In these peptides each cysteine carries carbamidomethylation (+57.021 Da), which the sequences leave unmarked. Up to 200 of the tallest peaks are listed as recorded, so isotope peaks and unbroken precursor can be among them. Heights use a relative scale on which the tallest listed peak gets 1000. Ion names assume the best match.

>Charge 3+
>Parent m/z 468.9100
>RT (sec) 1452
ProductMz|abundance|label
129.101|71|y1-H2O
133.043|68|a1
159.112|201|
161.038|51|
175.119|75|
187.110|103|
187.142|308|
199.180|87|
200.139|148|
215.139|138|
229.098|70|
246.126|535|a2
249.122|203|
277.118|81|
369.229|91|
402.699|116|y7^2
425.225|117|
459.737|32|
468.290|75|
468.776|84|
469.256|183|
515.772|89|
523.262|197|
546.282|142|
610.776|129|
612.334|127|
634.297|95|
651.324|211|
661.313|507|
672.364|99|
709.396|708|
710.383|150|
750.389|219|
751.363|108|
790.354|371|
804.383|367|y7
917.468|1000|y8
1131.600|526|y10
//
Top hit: CITIIGDKENNK, 0.90
Mods: only the fixed ones | Formula: C58H101N17O21S | Calculated mass: 1403.7079 Da | Explained intensity: 34% | Cleavages seen: 3 of 11 | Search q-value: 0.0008 | Protein: RNA-binding protein Pasilla (ps, A0A0B4KGY6) | Protein's organism: Drosophila melanogaster | Precursor neutral mass: 1403.708 Da | Order not fixed by the main ion series: C1-I2, T3-I4, G6-K12

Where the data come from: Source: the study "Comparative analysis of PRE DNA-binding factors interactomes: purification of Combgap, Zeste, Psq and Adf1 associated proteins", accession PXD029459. The sample was obtained from Drosophila melanogaster. Recorded for this sample: strain: S2 cells; material: nuclear extract; extract: immunoprecipitation eluate. The peptides come from proteins digested with trypsin. The spectra were recorded on Orbitrap Fusion Lumos.